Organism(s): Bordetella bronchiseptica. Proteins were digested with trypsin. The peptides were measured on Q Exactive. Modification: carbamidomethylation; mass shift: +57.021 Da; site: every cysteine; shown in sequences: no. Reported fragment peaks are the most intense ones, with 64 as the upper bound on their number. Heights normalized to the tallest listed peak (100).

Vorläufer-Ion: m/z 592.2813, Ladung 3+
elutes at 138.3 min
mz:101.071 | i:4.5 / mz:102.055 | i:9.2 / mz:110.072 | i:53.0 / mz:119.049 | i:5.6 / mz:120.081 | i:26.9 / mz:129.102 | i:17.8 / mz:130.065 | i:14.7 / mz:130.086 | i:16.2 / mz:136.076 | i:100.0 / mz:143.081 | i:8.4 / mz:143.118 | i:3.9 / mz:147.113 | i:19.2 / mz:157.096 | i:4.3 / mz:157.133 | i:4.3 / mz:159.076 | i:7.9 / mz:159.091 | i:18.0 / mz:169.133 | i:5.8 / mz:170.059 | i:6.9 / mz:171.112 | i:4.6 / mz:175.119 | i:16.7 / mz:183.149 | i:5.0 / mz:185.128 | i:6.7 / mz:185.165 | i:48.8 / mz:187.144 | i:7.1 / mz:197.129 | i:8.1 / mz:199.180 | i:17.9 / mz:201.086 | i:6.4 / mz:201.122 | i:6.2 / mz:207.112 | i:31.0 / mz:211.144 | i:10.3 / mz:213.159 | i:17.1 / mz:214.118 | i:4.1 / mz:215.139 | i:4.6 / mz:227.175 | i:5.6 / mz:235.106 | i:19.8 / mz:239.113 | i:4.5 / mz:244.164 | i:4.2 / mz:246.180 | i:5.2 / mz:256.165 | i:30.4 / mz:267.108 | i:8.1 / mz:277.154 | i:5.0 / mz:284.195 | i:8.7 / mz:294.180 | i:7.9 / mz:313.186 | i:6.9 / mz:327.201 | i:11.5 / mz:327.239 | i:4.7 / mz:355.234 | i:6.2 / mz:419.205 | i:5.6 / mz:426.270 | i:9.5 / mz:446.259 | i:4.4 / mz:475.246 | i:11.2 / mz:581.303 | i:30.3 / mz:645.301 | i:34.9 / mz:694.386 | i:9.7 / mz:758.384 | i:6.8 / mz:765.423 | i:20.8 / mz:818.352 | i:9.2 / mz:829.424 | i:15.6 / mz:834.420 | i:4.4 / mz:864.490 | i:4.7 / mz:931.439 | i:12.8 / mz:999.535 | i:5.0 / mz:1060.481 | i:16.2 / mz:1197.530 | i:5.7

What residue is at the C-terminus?
R = arginine.

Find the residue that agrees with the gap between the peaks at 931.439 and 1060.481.
The peaks are 129.042 apart, matching glutamate (E) with residue mass 129.043.

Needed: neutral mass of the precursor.
Computed: 1773.822 Da. Method: (m/z − 1.00728) × 3.

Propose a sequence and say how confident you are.
- VLYAMHELNNDWNR	99%

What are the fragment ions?
mz,ion
136.08,imm Y
110.07,imm H
185.17,a2
159.09,imm W
213.16,b2
175.12,y1
1060.48,y8
931.44,y7
475.25,y3
818.35,y6
102.06,imm E
1197.53,y9

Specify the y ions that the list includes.
y1, y3, y6, y7, y8 and y9.